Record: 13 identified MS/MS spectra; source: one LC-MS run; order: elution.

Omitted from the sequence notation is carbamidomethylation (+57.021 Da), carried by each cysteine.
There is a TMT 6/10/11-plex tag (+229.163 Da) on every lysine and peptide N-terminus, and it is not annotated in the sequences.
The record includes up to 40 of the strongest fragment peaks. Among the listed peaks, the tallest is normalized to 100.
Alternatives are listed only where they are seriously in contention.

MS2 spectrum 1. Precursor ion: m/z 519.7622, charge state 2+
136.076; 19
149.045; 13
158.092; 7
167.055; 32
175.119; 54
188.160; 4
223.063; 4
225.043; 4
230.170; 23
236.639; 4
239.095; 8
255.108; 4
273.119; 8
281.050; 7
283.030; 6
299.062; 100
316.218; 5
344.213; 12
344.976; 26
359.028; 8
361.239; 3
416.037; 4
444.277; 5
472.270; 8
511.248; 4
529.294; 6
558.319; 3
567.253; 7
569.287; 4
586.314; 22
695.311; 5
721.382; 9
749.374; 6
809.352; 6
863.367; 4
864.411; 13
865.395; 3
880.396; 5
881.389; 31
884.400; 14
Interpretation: NQGGYDR
Probability: 99%
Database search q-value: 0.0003
Source protein: RNA-binding protein 3 (RBM3, P98179)
Order not fixed by the main ion series: none
Peak assignments: 136.076 -> imm(Y); 158.092 -> y1-NH3; 175.119 -> y1; 230.170 -> cleaved tag; 273.119 -> y2-NH3; 316.218 -> a1; 344.213 -> b1; 444.277 -> a2; 472.270 -> b2; 511.248 -> p-NH3^2; 529.294 -> b3; 558.319 -> a4; 567.253 -> y5; 569.287 -> b4-NH3; 586.314 -> b4; 695.311 -> y6; 721.382 -> a5; 749.374 -> b5; 864.411 -> b6

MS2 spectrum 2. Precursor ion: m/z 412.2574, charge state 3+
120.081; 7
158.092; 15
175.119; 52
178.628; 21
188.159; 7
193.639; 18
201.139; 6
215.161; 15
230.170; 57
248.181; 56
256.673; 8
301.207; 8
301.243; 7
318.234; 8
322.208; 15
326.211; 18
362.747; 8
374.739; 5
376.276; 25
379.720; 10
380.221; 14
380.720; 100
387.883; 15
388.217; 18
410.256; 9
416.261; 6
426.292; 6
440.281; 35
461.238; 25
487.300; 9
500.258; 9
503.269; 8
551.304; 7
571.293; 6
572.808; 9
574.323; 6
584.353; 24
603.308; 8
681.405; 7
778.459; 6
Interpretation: RAPPPAVAAR
Probability: 99%
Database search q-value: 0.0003
Source protein: Sterile alpha motif domain-containing protein 1 (SAMD1, Q6SPF0)
Order not fixed by the main ion series: V7-A9
Peak assignments: 158.092 -> y1-NH3; 175.119 -> y1; 193.639 -> b1^2; 230.170 -> cleaved tag; 326.211 -> b4^2; 374.739 -> b5^2; 410.256 -> b6^2; 416.261 -> y4; 440.281 -> b2-NH3; 487.300 -> y5; 584.353 -> y6; 681.405 -> y7; 778.459 -> y8

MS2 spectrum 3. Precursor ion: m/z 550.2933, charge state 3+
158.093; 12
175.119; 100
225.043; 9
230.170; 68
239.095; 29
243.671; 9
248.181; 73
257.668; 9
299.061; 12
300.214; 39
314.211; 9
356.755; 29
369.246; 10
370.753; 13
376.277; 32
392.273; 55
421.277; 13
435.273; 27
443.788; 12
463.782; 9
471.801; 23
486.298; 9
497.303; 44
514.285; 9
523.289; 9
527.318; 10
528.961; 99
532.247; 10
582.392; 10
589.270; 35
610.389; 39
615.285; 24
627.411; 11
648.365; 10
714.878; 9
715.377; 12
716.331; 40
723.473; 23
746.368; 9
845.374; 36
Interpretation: RQILETM[Oxidation]QNDR
Probability: 99%
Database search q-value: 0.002
Source protein: Golgin subfamily A member 2 (GOLGA2, Q08379)
Order not fixed by the main ion series: R1-Q2, T6-M7, Q8-D10
Peak assignments: 158.093 -> y1-NH3; 175.119 -> y1; 230.170 -> cleaved tag; 257.668 -> b2^2; 314.211 -> b3^2; 370.753 -> b4^2; 435.273 -> b5^2; 497.303 -> b2-NH3; 528.961 -> p-CH4SO^3; 532.247 -> y4; 610.389 -> b3-NH3; 615.285 -> y5-CH4SO; 627.411 -> b3; 716.331 -> y6-CH4SO; 723.473 -> b4-NH3; 845.374 -> y7-CH4SO

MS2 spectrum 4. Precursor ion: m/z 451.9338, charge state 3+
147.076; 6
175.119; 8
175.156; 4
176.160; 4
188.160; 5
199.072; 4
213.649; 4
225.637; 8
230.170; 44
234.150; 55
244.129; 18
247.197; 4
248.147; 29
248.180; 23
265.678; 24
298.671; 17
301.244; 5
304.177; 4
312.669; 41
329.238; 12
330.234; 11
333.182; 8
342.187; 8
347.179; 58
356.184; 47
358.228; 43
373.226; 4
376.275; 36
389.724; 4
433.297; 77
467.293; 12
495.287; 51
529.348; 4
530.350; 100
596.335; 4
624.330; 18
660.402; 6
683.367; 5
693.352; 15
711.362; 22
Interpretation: QHESIPGK
Probability: 99%
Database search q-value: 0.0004
Source protein: Immortalization up-regulated protein (IMUP, Q9GZP8)
Order not fixed by the main ion series: none
Peak assignments: 230.170 -> cleaved tag; 248.147 -> b2^2; 265.678 -> y3^2; 312.669 -> b3^2; 330.234 -> a1; 347.179 -> b4-H2O^2; 356.184 -> b4^2; 358.228 -> b1; 376.275 -> y1; 433.297 -> y2; 467.293 -> a2; 495.287 -> b2; 530.350 -> y3; 596.335 -> a3; 624.330 -> b3; 683.367 -> a4; 693.352 -> b4-H2O; 711.362 -> b4

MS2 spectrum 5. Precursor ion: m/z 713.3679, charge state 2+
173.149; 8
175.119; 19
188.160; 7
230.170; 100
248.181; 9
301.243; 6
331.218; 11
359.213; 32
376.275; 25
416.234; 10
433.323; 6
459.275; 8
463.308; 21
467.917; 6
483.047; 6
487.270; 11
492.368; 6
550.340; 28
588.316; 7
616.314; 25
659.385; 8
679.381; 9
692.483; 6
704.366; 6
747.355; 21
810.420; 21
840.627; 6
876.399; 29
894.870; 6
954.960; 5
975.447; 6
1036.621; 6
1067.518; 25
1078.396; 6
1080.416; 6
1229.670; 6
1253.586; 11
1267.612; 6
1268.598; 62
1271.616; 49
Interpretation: EGAEMESSK
Probability: 99%
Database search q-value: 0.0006
Source protein: Nucleotide exchange factor SIL1 (SIL1, Q9H173)
Order not fixed by the main ion series: none
Peak assignments: 230.170 -> cleaved tag; 331.218 -> a1; 359.213 -> b1; 376.275 -> y1; 416.234 -> b2; 459.275 -> a3; 463.308 -> y2; 487.270 -> b3; 550.340 -> y3; 588.316 -> a4; 616.314 -> b4; 679.381 -> y4; 704.366 -> p-H2O^2; 747.355 -> b5; 810.420 -> y5; 876.399 -> b6; 1067.518 -> y8

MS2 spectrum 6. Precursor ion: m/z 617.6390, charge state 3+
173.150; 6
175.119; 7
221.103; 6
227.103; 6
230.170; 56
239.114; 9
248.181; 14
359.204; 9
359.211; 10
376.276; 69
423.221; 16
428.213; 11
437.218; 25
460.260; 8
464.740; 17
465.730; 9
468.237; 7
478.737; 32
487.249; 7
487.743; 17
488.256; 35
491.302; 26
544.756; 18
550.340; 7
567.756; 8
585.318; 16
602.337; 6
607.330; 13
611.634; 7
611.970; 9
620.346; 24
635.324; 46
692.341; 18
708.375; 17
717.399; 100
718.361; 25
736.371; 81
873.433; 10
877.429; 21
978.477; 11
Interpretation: EEFTHTCPEDK
Probability: 99%
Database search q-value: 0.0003
Source protein: Chloride intracellular channel protein 2 (CLIC2, O15247)
Order not fixed by the main ion series: none
Peak assignments: 221.103 -> int TH-H2O; 227.103 -> int PE; 230.170 -> cleaved tag; 239.114 -> int TH; 359.204 -> y4^2; 359.211 -> b1; 376.276 -> y1; 428.213 -> b5-H2O^2; 437.218 -> b5^2; 460.260 -> a2; 478.737 -> b6-H2O^2; 487.743 -> b6^2; 488.256 -> b2; 491.302 -> y2; 567.756 -> b7^2; 602.337 -> y3-H2O; 607.330 -> a3; 611.634 -> p-H2O^3; 611.970 -> p-H2O^3+i; 620.346 -> y3; 635.324 -> b3; 708.375 -> a4; 717.399 -> y4; 718.361 -> b4-H2O; 736.371 -> b4; 873.433 -> b5; 877.429 -> y5; 978.477 -> y6

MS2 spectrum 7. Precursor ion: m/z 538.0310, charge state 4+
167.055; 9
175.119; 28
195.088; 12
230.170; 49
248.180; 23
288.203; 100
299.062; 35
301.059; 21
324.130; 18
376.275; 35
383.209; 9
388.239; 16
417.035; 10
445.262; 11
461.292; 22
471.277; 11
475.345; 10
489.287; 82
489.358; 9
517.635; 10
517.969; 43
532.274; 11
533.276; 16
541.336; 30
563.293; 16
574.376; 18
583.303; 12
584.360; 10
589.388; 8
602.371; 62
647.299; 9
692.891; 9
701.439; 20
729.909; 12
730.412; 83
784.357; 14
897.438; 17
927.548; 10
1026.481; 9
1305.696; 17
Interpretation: TGTIVVEGHELHDEDIR
Probability: 99%
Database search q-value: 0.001
Source protein: Isoleucine--tRNA ligase, cytoplasmic (IARS1, P41252)
Order not fixed by the main ion series: T1-G2, V6-H9, E14-D15
Peak assignments: 175.119 -> y1; 195.088 -> int GH; 230.170 -> cleaved tag; 288.203 -> y2; 324.130 -> int EGH; 388.239 -> b2; 461.292 -> a3; 471.277 -> b3-H2O; 489.287 -> b3; 532.274 -> y4; 574.376 -> a4; 584.360 -> b4-H2O; 602.371 -> b4; 647.299 -> y5; 701.439 -> b5; 784.357 -> y6; 897.438 -> y7; 1026.481 -> y8

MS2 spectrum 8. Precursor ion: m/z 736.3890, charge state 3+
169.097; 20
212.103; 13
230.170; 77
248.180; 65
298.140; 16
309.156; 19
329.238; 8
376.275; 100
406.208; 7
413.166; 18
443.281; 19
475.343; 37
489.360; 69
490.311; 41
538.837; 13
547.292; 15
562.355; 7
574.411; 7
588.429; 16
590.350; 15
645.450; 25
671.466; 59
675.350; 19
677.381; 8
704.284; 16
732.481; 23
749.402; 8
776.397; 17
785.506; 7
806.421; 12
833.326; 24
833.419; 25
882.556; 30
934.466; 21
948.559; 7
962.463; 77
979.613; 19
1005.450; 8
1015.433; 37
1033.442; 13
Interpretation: TSEQTGEPAEDTSGVIK
Probability: 99%
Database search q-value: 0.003
Source protein: tRNA-dihydrouridine(20) synthase [NAD(P)+]-like (DUS2, Q9NX74)
Order not fixed by the main ion series: T1-E3, P8-E10, D11-T12
Peak assignments: 230.170 -> cleaved tag; 298.140 -> int EPA; 376.275 -> y1; 413.166 -> int PAED; 489.360 -> y2; 547.292 -> b3; 588.429 -> y3; 645.450 -> y4; 675.350 -> b4; 732.481 -> y5; 776.397 -> b5; 833.419 -> b6; 934.466 -> a7; 948.559 -> y7; 962.463 -> b7

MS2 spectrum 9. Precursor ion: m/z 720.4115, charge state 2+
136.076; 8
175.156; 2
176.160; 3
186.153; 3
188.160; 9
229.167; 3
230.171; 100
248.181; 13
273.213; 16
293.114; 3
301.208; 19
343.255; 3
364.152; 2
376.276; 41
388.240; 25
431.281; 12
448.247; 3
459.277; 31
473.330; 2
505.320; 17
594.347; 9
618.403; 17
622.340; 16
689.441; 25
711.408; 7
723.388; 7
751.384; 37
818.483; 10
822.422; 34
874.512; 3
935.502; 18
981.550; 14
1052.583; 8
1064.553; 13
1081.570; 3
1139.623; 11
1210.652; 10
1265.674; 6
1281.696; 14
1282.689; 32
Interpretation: ASAYEALEK
Probability: 99%
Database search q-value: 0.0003
Source protein: Mitochondrial import receptor subunit TOM34 (TOMM34, Q15785)
Order not fixed by the main ion series: none
Peak assignments: 136.076 -> imm(Y); 230.171 -> cleaved tag; 273.213 -> a1; 293.114 -> int YE; 301.208 -> b1; 364.152 -> int AYE; 376.276 -> y1; 388.240 -> b2; 431.281 -> a3; 459.277 -> b3; 505.320 -> y2; 594.347 -> a4; 618.403 -> y3; 622.340 -> b4; 689.441 -> y4; 711.408 -> p-H2O^2; 723.388 -> a5; 751.384 -> b5; 818.483 -> y5; 822.422 -> b6; 935.502 -> b7; 981.550 -> y6; 1052.583 -> y7; 1064.553 -> b8; 1139.623 -> y8

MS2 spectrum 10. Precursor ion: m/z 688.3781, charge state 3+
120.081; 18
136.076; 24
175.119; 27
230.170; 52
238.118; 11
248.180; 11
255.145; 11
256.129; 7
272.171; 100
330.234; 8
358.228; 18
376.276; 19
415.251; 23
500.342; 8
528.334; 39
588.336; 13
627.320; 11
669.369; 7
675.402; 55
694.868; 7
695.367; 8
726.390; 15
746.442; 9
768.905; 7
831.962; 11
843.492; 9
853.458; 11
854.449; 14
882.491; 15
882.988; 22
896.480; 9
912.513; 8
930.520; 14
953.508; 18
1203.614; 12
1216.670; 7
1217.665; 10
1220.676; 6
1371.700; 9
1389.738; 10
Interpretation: QGIFPASYVQVSREPR
Probability: 99%
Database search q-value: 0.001
Source protein: Vinexin (SORBS3, O60504)
Order not fixed by the main ion series: P5-A6, Y8-R13
Peak assignments: 120.081 -> imm(F); 136.076 -> imm(Y); 175.119 -> y1; 230.170 -> cleaved tag; 238.118 -> int PAS-H2O; 255.145 -> y2-NH3; 256.129 -> int PAS; 272.171 -> y2; 330.234 -> a1; 358.228 -> b1; 415.251 -> b2; 500.342 -> a3; 528.334 -> b3; 627.320 -> y5-NH3; 675.402 -> b4; 694.868 -> y12^2; 695.367 -> y12^2+i; 726.390 -> y6-NH3; 831.962 -> b13^2; 843.492 -> b6; 853.458 -> y15^2; 854.449 -> y7-NH3; 896.480 -> b14^2; 912.513 -> b7-H2O; 930.520 -> b7; 953.508 -> y8-NH3; 1203.614 -> y10-NH3; 1371.700 -> y12-NH3

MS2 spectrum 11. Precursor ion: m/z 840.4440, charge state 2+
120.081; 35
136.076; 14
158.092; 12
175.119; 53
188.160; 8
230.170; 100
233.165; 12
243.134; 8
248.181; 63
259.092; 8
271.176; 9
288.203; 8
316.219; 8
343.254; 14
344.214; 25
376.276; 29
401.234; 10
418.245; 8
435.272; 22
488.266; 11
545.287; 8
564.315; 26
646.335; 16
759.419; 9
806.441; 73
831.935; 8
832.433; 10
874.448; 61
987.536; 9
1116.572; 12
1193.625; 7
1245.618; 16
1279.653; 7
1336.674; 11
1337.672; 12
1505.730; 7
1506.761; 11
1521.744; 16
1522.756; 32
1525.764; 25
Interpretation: NGSGTLDLEEFLR
Probability: 99%
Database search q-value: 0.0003
Source protein: Calcyphosin (CAPS, Q13938)
Order not fixed by the main ion series: none
Peak assignments: 120.081 -> imm(F); 158.092 -> y1-NH3; 175.119 -> y1; 230.170 -> cleaved tag; 243.134 -> int LE; 259.092 -> int EE; 271.176 -> y2-NH3; 288.203 -> y2; 316.219 -> a1; 344.214 -> b1; 401.234 -> b2; 418.245 -> y3-NH3; 435.272 -> y3; 488.266 -> b3; 545.287 -> b4; 564.315 -> y4; 646.335 -> b5; 759.419 -> b6; 806.441 -> y6; 831.935 -> p-NH3^2; 832.433 -> p-NH3^2+i; 874.448 -> b7; 987.536 -> b8; 1116.572 -> b9; 1245.618 -> b10; 1279.653 -> y11; 1336.674 -> y12; 1337.672 -> y12+i

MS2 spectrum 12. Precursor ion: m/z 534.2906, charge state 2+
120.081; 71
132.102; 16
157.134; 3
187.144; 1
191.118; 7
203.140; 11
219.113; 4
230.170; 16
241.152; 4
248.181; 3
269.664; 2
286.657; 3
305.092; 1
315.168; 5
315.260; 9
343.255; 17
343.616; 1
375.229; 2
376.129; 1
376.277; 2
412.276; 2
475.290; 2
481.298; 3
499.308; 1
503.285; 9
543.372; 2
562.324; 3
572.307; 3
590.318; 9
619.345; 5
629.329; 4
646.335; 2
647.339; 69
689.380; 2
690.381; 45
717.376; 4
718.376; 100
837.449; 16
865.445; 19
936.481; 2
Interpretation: ICSGAFAL
Probability: 99%
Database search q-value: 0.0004
Source protein: Long-chain fatty acid transport protein 1 (SLC27A1, Q6PCB7)
Order not fixed by the main ion series: none
Peak assignments: 120.081 -> imm(F); 132.102 -> y1; 191.118 -> int AF-CO; 203.140 -> y2; 219.113 -> int AF; 230.170 -> cleaved tag; 305.092 -> int CSG; 315.260 -> a1; 343.255 -> b1; 376.129 -> int CSGA; 475.290 -> a2; 503.285 -> b2; 562.324 -> a3; 572.307 -> b3-H2O; 590.318 -> b3; 619.345 -> a4; 629.329 -> b4-H2O; 647.339 -> b4; 690.381 -> a5; 718.376 -> b5; 837.449 -> a6; 865.445 -> b6; 936.481 -> b7

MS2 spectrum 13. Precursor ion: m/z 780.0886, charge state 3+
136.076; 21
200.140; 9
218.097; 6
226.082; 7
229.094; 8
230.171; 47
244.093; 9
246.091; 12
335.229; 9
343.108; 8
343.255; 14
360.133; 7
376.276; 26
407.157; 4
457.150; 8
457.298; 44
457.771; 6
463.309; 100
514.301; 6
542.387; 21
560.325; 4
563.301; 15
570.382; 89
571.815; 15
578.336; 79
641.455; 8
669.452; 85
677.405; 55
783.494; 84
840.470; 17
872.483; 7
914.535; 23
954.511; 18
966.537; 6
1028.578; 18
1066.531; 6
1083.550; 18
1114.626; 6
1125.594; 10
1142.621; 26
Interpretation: LNLVNMNNIENYVDSK
Probability: 99%
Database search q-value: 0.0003
Source protein: Fibroleukin (FGL2, Q14314)
Order not fixed by the main ion series: none
Peak assignments: 136.076 -> imm(Y); 218.097 -> int NM-CO; 226.082 -> int EN-H2O; 229.094 -> int NN; 230.171 -> cleaved tag; 244.093 -> int EN; 246.091 -> int NM; 343.255 -> b1; 360.133 -> int NMN; 376.276 -> y1; 407.157 -> int ENY; 457.298 -> b2; 463.309 -> y2; 542.387 -> a3; 560.325 -> y3-H2O; 570.382 -> b3; 578.336 -> y3; 641.455 -> a4; 669.452 -> b4; 677.405 -> y4; 783.494 -> b5; 840.470 -> y5; 914.535 -> b6; 954.511 -> y6; 1028.578 -> b7; 1066.531 -> y7-NH3; 1083.550 -> y7; 1114.626 -> a8; 1125.594 -> b8-NH3; 1142.621 -> b8

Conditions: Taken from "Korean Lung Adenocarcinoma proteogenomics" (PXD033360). This sample is of Homo sapiens origin. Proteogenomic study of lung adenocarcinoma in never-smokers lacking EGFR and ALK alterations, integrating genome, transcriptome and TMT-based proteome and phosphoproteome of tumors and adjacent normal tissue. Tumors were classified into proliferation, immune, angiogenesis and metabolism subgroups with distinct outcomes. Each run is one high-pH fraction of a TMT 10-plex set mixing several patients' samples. Sample conditions: material: lung tissue; clinical group: never-smoker lung adenocarcinoma without EGFR or ALK alteration; extract: tryptic peptides, high-pH reversed-phase fraction, global proteome; fraction: 11. Enzyme: trypsin. These are HCD spectra acquired on Q Exactive.